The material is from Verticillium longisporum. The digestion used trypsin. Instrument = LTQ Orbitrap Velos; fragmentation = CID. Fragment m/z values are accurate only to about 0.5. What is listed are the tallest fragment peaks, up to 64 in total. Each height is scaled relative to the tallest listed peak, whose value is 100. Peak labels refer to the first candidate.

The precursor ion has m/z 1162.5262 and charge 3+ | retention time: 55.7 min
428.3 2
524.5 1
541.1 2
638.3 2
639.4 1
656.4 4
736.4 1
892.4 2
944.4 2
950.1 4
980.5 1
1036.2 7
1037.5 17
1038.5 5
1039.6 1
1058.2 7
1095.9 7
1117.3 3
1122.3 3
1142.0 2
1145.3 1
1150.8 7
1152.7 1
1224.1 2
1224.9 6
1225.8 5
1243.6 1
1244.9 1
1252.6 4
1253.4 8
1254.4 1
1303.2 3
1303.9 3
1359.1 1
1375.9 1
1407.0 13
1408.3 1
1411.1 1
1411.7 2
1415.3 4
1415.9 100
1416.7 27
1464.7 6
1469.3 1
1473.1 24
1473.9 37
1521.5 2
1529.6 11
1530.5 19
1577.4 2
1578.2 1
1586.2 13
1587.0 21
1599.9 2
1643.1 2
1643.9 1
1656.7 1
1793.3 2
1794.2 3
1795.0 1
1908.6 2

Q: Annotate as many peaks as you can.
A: 1415.9 (y26 2+), 1473.1 (y27 2+), 1037.5 (y9), 1586.2 (y29 2+), 1407.0 (y26-H2O 2+ or y26-NH3 2+), 1529.6 (y28 2+), 1036.2 (y18 2+), 1150.8 (y21 2+), 1224.9 (b23 2+), 1038.5 (y9 isotope), 950.1 (y16 2+), 656.4 (b6), 1252.6 (y23 2+), 1117.3 (b21 2+), 1303.2 (y24 2+), 1122.3 (y20 2+), 944.4 (y26 3+), 1224.1 (y22 2+), 428.3 (b4)

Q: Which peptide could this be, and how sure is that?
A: NSILLDPQTGFGGDGDDRDC(+57.02)VTDGPFANYVNR
Match confidence: 0.99